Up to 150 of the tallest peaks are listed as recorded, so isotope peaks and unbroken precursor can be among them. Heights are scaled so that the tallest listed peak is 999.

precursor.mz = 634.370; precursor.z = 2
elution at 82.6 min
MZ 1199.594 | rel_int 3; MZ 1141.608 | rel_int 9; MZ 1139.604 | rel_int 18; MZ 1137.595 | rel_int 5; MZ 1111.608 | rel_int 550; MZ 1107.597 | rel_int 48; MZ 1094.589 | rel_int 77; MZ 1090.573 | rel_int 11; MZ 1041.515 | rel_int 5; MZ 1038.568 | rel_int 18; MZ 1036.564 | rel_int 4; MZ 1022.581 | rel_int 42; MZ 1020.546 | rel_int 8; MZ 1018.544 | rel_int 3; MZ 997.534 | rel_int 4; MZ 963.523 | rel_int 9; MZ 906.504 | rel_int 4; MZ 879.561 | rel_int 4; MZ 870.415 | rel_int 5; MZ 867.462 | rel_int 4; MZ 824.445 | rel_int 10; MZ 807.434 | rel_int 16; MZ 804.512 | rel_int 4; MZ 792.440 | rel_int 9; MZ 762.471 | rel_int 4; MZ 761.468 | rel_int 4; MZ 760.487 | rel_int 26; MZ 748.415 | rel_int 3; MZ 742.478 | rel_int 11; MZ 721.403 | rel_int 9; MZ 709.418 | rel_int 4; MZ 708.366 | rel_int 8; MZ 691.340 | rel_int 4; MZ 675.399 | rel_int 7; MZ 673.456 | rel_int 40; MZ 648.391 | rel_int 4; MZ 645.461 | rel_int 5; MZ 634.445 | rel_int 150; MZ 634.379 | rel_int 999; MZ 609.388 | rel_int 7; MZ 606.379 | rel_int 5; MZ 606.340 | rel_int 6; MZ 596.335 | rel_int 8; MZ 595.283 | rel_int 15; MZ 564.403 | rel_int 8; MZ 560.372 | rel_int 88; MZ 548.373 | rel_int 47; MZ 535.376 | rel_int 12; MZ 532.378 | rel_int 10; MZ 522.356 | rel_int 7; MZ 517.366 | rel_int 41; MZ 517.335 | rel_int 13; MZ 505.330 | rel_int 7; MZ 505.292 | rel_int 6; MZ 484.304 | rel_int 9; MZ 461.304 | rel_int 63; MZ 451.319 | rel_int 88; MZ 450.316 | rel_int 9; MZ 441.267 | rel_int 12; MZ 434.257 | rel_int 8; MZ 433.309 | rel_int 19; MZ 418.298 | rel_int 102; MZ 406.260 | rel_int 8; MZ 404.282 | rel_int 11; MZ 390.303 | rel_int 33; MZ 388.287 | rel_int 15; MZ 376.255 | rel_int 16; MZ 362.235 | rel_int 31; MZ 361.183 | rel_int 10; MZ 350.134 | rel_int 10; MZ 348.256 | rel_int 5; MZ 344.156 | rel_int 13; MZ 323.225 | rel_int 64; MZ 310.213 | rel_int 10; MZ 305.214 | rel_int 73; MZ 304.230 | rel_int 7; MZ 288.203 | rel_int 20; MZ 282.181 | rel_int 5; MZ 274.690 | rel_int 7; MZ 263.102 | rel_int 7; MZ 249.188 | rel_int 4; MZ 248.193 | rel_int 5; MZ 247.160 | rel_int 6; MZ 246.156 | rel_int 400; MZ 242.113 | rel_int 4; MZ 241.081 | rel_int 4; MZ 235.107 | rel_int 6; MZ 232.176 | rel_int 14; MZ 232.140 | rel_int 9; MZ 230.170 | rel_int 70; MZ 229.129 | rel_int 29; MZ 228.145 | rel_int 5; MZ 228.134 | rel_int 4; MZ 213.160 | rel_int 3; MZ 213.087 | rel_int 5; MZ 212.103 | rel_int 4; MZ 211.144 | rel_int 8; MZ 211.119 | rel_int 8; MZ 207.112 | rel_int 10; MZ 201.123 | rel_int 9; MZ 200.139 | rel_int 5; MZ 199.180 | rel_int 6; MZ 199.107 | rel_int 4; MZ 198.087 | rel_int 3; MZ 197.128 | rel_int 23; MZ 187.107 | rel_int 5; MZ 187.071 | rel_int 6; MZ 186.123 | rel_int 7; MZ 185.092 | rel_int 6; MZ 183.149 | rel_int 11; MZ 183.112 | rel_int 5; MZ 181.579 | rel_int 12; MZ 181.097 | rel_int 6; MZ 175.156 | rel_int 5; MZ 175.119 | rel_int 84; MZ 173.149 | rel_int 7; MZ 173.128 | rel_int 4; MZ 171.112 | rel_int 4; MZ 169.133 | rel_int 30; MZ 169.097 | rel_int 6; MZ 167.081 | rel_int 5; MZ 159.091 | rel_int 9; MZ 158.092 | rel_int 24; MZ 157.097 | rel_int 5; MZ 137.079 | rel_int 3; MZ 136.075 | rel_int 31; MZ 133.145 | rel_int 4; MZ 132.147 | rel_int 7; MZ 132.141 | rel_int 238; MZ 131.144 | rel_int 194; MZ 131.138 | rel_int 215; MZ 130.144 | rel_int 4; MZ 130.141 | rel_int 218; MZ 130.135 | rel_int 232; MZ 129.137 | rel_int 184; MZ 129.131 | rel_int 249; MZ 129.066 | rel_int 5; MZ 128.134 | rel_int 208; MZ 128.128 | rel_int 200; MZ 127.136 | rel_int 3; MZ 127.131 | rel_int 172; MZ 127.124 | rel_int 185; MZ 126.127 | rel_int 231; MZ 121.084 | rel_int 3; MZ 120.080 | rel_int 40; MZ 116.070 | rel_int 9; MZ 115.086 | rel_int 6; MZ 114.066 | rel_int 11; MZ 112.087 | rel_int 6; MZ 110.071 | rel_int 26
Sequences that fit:
- (tmtpro)-GVVISFDAR (99%)
Modified residues: a TMTpro tag on the N-terminus
Matched intensity: 55%
Backbone bonds with an ion: 8 of 8
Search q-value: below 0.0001
Protein match: Phosphopentomutase (Pgm2, Q7TSV4)
Neutral mass: 1266.725 Da
Identified fragments:
* 112.09 = imm(R-17)
* 120.08 = imm(F)
* 121.08 = imm(F) isotope
* 126.13 = reporter
* 127.12 = reporter
* 127.13 = reporter
* 127.14 = reporter
* 128.13 = reporter
* 128.13 = reporter
* 129.13 = reporter
* 129.14 = reporter
* 130.14 = reporter
* 130.14 = reporter
* 130.14 = reporter
* 131.14 = reporter
* 131.14 = reporter
* 132.14 = reporter
* 132.15 = reporter
* 133.15 = reporter
* 158.09 = y1-17
* 175.12 = y1
* 228.15 = y2-18
* 229.13 = y2-17
* 246.16 = y2
* 247.16 = y2 isotope
* 305.21 = intact tag
* 344.16 = y3-17
* 350.13 = internal SFD
* 361.18 = y3
* 362.24 = b1
* 433.31 = a2
* 461.30 = b2
* 532.38 = a3
* 560.37 = b3
* 595.28 = y5
* 645.46 = a4
* 673.46 = b4
* 691.34 = y6-17
* 708.37 = y6
* 742.48 = b5-18
* 760.49 = b5
* 807.43 = y7
* 906.50 = y8
* 1022.58 = b7

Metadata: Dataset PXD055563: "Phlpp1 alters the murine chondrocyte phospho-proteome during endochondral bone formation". The sample was obtained from Mus musculus. Digestion enzyme: trypsin. The instrument was Orbitrap Fusion Lumos.